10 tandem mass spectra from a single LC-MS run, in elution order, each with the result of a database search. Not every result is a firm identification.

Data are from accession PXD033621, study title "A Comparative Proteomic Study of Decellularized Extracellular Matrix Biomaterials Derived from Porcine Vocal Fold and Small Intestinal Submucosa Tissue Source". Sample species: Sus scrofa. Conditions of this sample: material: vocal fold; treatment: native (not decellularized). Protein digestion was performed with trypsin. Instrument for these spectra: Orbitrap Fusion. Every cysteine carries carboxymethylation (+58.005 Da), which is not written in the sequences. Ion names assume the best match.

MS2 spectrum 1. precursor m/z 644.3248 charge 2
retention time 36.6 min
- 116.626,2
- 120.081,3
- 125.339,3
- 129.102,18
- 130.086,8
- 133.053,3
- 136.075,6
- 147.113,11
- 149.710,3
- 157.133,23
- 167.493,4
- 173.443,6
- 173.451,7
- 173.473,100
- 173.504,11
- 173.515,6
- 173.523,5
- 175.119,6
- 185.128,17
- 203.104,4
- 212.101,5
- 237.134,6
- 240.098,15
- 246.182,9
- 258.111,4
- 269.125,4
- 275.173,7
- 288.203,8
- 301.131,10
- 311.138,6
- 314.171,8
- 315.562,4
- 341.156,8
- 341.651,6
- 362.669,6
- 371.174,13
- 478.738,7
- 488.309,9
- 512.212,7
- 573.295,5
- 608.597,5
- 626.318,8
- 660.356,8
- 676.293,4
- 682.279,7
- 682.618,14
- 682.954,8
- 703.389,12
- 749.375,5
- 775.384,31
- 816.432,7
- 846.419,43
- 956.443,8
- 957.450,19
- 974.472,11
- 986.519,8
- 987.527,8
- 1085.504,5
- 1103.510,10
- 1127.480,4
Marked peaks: a2+ = 157.133, y1+ = 175.119, b2+ = 185.128, b3+ = 314.171, y8-H2O++ = 478.738, y8-NH3+ = 957.450, y8+ = 974.472, y9-H2O+ = 1085.504, y9+ = 1103.510
Top candidate: LAEELVAEEER - 0.25

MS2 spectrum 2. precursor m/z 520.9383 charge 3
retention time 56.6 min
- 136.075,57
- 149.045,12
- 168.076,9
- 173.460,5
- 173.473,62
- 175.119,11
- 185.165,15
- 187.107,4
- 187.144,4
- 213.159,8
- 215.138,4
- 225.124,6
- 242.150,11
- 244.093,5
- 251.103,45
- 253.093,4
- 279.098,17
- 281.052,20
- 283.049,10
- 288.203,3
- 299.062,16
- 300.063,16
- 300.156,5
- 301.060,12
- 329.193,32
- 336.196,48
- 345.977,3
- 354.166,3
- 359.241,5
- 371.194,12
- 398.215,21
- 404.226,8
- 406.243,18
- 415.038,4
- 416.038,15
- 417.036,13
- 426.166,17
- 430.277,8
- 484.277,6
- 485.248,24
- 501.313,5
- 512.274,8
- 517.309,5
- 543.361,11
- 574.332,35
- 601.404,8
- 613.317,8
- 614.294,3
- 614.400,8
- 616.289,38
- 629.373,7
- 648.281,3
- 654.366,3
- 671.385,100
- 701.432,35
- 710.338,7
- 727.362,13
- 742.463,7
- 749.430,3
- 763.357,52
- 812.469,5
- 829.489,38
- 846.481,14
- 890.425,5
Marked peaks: immonium Y = 136.075, y1+ = 175.119, b2-NH3+ = 225.124, b2+ = 242.150, y6++ = 336.196, b3-NH3+ = 354.166, b3+ = 371.194, y3+ = 404.226, b4+ = 484.277, y4+ = 517.309, y5+ = 574.332, b5+ = 613.317, y6+ = 671.385, b6-NH3+ = 710.338, b6+ = 727.362, b7+ = 890.425
Top candidate: LQELENYPGIQTR - 0.99
Further peaks fit a co-eluting peptide: VLQSALAAIR [z=2] - b2+ = 213.159, y2+ = 288.203, y3+ = 359.241, y4+ = 430.277, y5+ = 543.361, y6+ = 614.400, y7+ = 701.432, y8+ = 829.489

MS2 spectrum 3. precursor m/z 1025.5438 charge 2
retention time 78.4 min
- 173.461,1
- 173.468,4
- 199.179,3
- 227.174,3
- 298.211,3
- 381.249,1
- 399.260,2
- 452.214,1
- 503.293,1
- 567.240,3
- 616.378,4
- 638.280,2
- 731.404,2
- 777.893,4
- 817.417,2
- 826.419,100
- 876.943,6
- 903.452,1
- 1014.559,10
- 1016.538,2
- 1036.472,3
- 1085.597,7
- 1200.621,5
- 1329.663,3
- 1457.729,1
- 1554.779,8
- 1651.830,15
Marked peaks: a2+ = 199.179, b2+ = 227.174, b3+ = 298.211, b4-H2O+ = 381.249, b4+ = 399.260, int PPQE = 452.214, y4+ = 503.293, int PPQED = 567.240, y5+ = 616.378, int PPQEDA = 638.280, y6+ = 731.404, y14++ = 777.893, y15-H2O++ = 817.417, y15++ = 826.419, y16++ = 876.943, y17-H2O++ = 903.452, y9+ = 1014.559, prec-H2O++ = 1016.538, y10+ = 1085.597, y11+ = 1200.621, y12+ = 1329.663, y13+ = 1457.729, y14+ = 1554.779, y15+ = 1651.830
Top candidate: ILATPPQEDAPSVDITNIR - 0.99

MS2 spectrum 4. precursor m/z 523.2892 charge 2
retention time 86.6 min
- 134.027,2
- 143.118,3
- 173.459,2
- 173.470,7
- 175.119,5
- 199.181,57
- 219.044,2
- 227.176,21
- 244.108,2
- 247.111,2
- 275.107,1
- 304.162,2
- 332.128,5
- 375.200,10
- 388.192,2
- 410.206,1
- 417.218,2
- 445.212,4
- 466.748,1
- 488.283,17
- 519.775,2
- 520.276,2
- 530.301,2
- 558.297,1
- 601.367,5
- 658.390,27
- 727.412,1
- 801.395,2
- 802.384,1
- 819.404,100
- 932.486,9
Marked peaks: y1+ = 175.119, a2+ = 199.181, int CG = 219.044, b2+ = 227.176, int LC-CO = 247.111, int LC = 275.107, y2+ = 304.162, int LCG = 332.128, y3+ = 375.200, b3+ = 388.192, y7++ = 410.206, a4+ = 417.218, b4+ = 445.212, y8++ = 466.748, y4+ = 488.283, a5+ = 530.301, b5+ = 558.297, y5+ = 601.367, y6+ = 658.390, y7-H2O+ = 801.395, y7-NH3+ = 802.384, y7+ = 819.404, y8+ = 932.486
Top candidate: LLCGLLAER - 0.99

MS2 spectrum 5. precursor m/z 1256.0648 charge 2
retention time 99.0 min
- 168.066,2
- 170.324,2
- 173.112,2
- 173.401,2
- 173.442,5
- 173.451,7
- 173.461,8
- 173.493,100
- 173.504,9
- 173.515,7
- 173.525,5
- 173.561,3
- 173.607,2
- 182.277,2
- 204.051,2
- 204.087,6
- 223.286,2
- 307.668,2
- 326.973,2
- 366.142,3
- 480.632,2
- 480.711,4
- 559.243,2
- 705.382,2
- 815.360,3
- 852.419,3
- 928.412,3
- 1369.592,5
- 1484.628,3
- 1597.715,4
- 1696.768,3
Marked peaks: b6+ = 559.243, y7+ = 705.382, b9+ = 815.360, y8+ = 852.419, y13+ = 1369.592, y14+ = 1484.628, y15+ = 1597.715, y16+ = 1696.768
Top candidate: AEGSDVANAVLDGADCIM[Oxidation]LSGETAK - 0.90

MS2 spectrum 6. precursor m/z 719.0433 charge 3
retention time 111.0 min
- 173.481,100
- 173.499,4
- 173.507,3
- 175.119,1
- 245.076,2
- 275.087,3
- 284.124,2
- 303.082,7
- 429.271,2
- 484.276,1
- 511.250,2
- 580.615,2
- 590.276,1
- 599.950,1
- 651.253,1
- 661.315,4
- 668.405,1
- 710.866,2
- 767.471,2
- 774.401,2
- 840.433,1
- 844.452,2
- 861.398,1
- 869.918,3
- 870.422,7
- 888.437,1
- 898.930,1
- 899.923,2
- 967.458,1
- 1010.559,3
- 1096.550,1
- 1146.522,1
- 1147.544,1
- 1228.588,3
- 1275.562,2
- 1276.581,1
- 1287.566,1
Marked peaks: y5+ = 590.276, y6+ = 661.315, b7+ = 668.405, b8+ = 767.471, y7+ = 774.401, y8-H2O+ = 870.422, y8+ = 888.437, y10+ = 1146.522, y11+ = 1275.562
Top candidate: VAIAALEVLEEENLAENAEK - 0.90

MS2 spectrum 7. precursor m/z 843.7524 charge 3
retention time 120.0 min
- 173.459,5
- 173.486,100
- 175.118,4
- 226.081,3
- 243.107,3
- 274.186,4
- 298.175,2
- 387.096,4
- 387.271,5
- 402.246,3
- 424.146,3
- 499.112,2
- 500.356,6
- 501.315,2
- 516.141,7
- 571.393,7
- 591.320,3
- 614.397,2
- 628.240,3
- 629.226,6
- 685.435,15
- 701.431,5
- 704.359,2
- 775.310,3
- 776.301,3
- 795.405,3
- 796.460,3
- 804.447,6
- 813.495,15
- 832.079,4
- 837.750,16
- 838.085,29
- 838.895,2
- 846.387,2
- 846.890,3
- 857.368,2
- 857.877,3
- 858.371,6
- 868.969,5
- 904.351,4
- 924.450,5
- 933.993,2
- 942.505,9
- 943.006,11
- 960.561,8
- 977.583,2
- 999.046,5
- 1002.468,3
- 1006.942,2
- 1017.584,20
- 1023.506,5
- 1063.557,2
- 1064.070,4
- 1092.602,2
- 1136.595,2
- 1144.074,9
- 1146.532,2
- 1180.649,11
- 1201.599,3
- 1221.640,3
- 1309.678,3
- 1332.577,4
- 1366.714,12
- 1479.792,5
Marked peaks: y1+ = 175.118, b2-NH3+ = 226.081, b2+ = 243.107, y2+ = 274.186, b3-NH3+ = 387.096, y3+ = 387.271, y4+ = 500.356, b4-NH3+ = 516.141, y5+ = 571.393, b5-H2O+ = 628.240, b5-NH3+ = 629.226, y6+ = 685.435, b6-H2O+ = 775.310, y7-NH3+ = 796.460, y14++ = 804.447, y7+ = 813.495, prec-H2O+++ = 837.750, prec-NH3+++ = 838.085, y15++ = 868.969, b7-H2O+ = 904.351, y16-NH3++ = 933.993, y16++ = 942.505, y16++ 13C = 943.006, y8+ = 960.561, y17++ = 999.046, b17-NH3++ = 1006.942, y9+ = 1017.584, y18++ = 1063.557, y19++ = 1144.074, y10+ = 1180.649, y11+ = 1309.678, b11-NH3+ = 1332.577, y12+ = 1366.714, y13+ = 1479.792
Top candidate: QNCELFEKLGEYGFQNALIVR - 0.99

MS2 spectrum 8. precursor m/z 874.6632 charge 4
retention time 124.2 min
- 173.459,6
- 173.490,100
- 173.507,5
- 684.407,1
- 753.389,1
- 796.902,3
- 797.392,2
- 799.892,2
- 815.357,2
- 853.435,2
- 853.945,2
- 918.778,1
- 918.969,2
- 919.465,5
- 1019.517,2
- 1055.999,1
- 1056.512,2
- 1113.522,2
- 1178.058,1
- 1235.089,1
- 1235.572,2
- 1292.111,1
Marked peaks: y6+ = 684.407, y14++ = 753.389, y15++ = 796.902, b9+ = 815.357, y16++ = 853.435, y17++ = 918.969, y17++ 13C = 919.465, y9+ = 1019.517, y19++ = 1055.999, y20++ = 1113.522, y23++ = 1235.089
Top candidate: AEGSDVANAVLDGADCIMLSGETAKGDYPLEAVR - 0.90

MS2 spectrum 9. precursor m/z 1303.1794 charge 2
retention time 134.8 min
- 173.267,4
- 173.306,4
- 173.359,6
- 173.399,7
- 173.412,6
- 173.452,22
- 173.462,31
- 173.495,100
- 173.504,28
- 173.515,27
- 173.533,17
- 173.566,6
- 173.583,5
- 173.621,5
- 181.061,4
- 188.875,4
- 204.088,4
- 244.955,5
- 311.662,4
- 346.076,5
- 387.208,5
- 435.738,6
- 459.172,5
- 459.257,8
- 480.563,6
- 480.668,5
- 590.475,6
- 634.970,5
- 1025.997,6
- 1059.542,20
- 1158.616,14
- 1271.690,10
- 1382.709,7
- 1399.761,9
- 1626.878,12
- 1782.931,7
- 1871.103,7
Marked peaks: y4+ = 459.257, y10+ = 1059.542, y11+ = 1158.616, y12+ = 1271.690, y13-NH3+ = 1382.709, y13+ = 1399.761, y15+ = 1626.878, y17+ = 1782.931
Top candidate: TWTSFLSGVNIQIVGDDLTVTNPK - 0.90

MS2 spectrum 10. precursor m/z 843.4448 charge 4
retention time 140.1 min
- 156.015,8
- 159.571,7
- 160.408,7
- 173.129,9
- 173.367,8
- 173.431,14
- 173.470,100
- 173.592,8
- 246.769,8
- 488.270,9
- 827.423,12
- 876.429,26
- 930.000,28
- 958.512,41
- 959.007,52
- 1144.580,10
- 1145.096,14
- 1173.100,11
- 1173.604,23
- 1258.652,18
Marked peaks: a2+ = 173.129, y8+ = 876.429, y17++ = 930.000, y18++ = 958.512, y18++ 13C = 959.007, y22++ = 1144.580, y23++ = 1173.100, y23++ 13C = 1173.604
Top candidate: SITDVINIGIGGSDLGPLMVTEALKPYSAEGPR - 0.60